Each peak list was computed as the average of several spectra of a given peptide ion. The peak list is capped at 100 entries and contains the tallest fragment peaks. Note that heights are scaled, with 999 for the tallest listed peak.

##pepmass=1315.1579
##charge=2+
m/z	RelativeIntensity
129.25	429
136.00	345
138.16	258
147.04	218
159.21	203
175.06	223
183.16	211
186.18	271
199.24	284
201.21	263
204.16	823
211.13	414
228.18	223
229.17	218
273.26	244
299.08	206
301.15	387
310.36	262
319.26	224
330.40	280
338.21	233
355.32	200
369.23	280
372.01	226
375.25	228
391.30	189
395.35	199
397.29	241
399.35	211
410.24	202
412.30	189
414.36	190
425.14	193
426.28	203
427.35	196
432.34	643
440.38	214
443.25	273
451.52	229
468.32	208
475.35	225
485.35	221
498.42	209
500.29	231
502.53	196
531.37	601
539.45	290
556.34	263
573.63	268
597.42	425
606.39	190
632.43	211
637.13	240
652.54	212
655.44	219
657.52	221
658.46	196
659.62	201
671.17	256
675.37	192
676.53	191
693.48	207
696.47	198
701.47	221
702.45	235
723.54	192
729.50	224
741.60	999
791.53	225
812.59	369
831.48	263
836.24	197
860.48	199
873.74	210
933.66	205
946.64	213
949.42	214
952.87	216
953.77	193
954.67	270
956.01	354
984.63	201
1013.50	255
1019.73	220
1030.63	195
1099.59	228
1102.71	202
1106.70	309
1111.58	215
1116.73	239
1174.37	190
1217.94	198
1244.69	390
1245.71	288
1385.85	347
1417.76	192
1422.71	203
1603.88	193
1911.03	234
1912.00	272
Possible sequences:
- INWAAYPHYQAPEEFAPIVLDGK - secure
Modified residues: none
Chemical formula: C125H177N29O34
Theoretical neutral mass: 2628.3013 Da
Stretches of unproven order: I1-N2, W3-A4, P7-Y9, A11-F15, P17-I18, G22-K23
Interpreted peaks:
129.25 → y1-H2O+
136.00 → Y immonium
159.21 → W immonium
186.18 → y2-H2O+
204.16 → y2+
211.13 → b2-NH3+
228.18 → b2+
319.26 → y3+
397.29 → b3-NH3+
414.36 → b3+ or y4-H2O+
432.34 → y4+
468.32 → b4-NH3+
485.35 → b4+
531.37 → y5+
539.45 → b5-NH3+
556.34 → b5+
693.48 → y13++
701.47 → b6-H2O+
702.45 → b6-NH3+
723.54 → y7-H2O+
741.60 → y7+
812.59 → y8+
956.01 → y17++
1099.59 → b9-NH3+
1116.73 → b9+
1244.69 → b10+
1245.71 → b10+ isotope
1385.85 → y13+
1911.03 → y17+
1912.00 → y17+ isotope

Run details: Source species: Zea mays. The fragmentation method was HCD. MS2 resolution: low (0.5 m/z tolerance).